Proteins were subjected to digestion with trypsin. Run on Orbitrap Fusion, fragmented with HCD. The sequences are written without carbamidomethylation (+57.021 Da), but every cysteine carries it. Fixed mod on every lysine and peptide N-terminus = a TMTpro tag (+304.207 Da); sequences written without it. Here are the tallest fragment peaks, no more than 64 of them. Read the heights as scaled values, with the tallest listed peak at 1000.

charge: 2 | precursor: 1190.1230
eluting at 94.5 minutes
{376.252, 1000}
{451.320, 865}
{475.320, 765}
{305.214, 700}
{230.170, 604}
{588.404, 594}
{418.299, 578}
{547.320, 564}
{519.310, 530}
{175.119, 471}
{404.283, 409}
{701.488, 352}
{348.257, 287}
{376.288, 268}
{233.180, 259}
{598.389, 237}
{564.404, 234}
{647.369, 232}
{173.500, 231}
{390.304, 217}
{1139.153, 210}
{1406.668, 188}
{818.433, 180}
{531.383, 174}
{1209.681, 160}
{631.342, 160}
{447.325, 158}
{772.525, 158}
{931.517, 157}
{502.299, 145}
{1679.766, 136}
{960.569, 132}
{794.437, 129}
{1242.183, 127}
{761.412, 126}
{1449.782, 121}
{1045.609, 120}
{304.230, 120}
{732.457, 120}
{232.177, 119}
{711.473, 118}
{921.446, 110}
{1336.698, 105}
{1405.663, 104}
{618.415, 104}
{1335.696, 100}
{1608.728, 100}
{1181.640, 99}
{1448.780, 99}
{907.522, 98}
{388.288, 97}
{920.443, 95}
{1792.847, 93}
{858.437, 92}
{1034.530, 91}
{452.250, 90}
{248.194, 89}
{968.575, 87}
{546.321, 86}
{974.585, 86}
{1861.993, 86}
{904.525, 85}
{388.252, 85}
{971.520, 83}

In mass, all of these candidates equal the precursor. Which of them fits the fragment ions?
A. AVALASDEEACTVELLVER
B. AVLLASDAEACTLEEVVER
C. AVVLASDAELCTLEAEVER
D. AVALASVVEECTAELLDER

It is B, AVLLASDAEACTLEEVVER. b and y ions that find a matching peak: 3 for A, 10 for B, 4 for C and 3 for D.

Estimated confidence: confident, 99%
Fragment ions: 175.119 -> y1; 502.299 -> y4; 631.342 -> y5; 1405.663 -> y12; 376.252 -> b1; 475.320 -> b2; 588.404 -> b3; 701.488 -> b4; 772.525 -> b5; 974.585 -> b7; 348.257 -> a1; 447.325 -> a2; 305.214 -> cleaved tag